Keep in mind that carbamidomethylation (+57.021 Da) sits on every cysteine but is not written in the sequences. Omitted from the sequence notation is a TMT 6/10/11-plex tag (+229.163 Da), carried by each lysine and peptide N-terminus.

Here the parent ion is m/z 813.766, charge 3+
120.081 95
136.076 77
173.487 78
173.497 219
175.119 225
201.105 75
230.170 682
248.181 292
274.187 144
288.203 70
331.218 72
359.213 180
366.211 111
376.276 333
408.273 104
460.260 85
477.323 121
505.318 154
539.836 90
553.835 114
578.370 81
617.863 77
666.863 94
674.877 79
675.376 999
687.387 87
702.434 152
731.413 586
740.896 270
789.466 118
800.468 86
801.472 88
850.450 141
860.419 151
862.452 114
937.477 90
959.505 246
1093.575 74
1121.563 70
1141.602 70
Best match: VKEQYQDMPMPEEK
Confidence in the match: secure
Other contenders: -
Mods: only the fixed ones
Monoisotopic mass: 2438.2794 Da
Stretches of unproven order: V1-E3, Q4-Y5, P11-E12
Annotated peaks: y_1 = 376.276, y_2 = 505.318, y_4 = 731.413, y_4 2+ = 366.211, y_5 = 862.452, y_6 = 959.505, b_3 2+ = 408.273, b_5 2+ = 553.835, b_6 2+ = 617.863, b_7 2+ = 675.376, b_8 2+ = 740.896, b_7-NH3 2+ = 666.863, imm Y = 136.076, tag ion = 230.170

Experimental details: Biological source: Sus scrofa domesticus. The study asks how low cumulative doses of doxorubicin affect the myocardium of pigs with pre-existing left ventricular pressure overload from aortic banding. Sixteen pigs were split into control, doxorubicin, banding and banding plus doxorubicin groups, and the heart tissue was analysed by TMT10plex quantitative proteomics, with groups mixed within each multiplex run. Conditions of this sample: strain: Large White; material: myocardial tissue. Digestion: trypsin. Fragment spectra were generated by HCD and measured on Orbitrap Fusion.